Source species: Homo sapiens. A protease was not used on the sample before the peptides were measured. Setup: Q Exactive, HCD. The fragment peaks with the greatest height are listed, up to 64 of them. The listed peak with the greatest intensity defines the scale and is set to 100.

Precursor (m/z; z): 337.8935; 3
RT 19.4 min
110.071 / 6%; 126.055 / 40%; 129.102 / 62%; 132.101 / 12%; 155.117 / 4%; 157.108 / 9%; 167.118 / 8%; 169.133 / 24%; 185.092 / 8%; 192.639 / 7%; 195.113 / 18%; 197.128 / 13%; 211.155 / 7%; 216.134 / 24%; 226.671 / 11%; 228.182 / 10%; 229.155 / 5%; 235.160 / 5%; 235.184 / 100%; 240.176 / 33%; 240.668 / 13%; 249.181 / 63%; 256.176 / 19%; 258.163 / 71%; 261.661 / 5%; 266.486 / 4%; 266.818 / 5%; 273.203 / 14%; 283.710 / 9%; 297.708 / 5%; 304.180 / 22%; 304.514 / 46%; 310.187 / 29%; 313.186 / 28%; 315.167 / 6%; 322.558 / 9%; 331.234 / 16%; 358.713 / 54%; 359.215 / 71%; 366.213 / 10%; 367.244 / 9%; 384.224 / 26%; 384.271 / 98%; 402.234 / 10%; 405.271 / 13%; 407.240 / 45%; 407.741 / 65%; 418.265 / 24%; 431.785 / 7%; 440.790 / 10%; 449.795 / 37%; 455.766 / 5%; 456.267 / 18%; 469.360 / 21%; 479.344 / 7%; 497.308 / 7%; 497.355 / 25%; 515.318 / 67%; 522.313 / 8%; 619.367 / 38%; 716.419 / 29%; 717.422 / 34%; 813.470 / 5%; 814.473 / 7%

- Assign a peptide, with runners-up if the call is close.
  RVKLPSKAL
How sure: 0.99

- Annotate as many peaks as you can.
  y1+ (132.10) | y3+ (331.23) | y4+ (418.27) | y5+ (515.32) | y5++ (258.16) | b2+ (256.18) | b3+ (384.27) | b3++ (192.64) | b4+ (497.36) | b4++ (249.18) | b5++ (297.71) | b7++ (405.27) | b8++ (440.79) | y5-H2O+ (497.31) | b3-NH3+ (367.24) | b4-H2O+ (479.34) | b4-H2O++ (240.18) | b4-NH3++ (240.67) | b8-H2O++ (431.79) | a2+ (228.18) | a4+ (469.36) | int(PSK) (313.19) | int(PSKA) (384.22)
Probable co-eluting peptide: VPPPPHRPL [z=3] - b2+ (197.13) | y2+ (229.16) | y4+ (522.31) | y5+ (619.37) | y6+ (716.42) | y7+ (813.47)